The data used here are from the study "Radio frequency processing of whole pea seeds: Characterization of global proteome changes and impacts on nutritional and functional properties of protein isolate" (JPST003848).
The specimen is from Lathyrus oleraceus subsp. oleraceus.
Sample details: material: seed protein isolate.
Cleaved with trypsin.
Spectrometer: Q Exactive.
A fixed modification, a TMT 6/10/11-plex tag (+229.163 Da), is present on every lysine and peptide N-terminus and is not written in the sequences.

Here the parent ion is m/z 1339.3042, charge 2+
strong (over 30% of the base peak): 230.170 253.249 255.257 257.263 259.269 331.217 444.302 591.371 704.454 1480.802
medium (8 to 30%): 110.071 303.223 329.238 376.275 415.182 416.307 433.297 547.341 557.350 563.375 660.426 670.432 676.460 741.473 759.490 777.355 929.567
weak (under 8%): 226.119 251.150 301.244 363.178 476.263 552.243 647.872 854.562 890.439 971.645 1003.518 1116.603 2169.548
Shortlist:
  TIFLPQHIDADLILVVLNGK [99%]
Formula: C120[13C]8H211N27[15N]2O32; Calculated mass: 2676.5984 Da; Precursor error: -1.7 ppm; Intensity explained: 63%; Cleavages seen: 12 of 19; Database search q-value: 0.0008; Precursor neutral mass: 2676.594 Da; Cleavage: one end was not made by the enzyme; Residues whose order the peaks leave open: P5-Q6, H7-D11, L14-V15
Explained peaks: 110.071 imm. H; 226.119 internal PQ; 230.170 cleaved tag; 251.150 internal HI; 303.223 a1; 331.217 b1; 363.178 internal PQH; 376.275 y1; 415.182 internal IDAD; 416.307 a2; 433.297 y2; 444.302 b2; 476.263 internal LPQH; 547.341 y3; 563.375 a3; 591.371 b3; 660.426 y4; 676.460 a4; 704.454 b4; 759.490 y5; 929.567 b6; 971.645 y7; 1480.802 b11